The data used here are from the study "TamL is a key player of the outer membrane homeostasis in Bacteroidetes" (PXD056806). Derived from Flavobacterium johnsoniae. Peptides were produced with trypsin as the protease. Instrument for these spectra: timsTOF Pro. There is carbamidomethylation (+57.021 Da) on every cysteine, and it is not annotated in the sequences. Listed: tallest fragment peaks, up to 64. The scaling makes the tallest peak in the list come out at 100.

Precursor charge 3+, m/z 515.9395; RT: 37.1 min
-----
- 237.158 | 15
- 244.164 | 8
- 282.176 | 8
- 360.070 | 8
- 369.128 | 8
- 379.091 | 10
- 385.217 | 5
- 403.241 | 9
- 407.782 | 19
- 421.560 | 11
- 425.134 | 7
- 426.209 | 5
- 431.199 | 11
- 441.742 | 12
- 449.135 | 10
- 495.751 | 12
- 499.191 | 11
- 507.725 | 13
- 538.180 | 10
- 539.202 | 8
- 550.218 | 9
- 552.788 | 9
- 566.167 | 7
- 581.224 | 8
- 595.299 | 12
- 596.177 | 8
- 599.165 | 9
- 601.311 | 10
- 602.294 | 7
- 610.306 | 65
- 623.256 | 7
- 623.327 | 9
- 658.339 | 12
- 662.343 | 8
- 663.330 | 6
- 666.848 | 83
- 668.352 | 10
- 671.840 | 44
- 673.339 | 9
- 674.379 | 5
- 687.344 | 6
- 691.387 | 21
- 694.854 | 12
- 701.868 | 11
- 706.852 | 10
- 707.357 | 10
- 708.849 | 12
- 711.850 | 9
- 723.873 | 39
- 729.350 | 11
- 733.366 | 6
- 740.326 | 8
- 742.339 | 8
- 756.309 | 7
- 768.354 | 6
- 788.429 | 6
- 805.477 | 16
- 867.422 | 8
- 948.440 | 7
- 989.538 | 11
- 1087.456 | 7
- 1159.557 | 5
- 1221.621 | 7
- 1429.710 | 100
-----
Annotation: 244.164 -> y2 +PK | 691.387 -> y5 +YRQ | 989.538 -> y8 +NAL | 552.788 -> y9^2 +D | 610.306 -> y10^2 +D | 666.848 -> y11^2 +I | 723.873 -> y12^2 +N | 742.339 -> b7 | 601.311 -> y10-18^2 | 658.339 -> y11-17^2 | 1429.710 -> y12-17
Proposed peptide: VNIDDNALYRQPK
ID confidence: confident, 99%
Not ruled out: none
Mods: none; Intensity explained: 41%; Bonds covered: 8 of 12; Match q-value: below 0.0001; Neutral mass: 1544.797 Da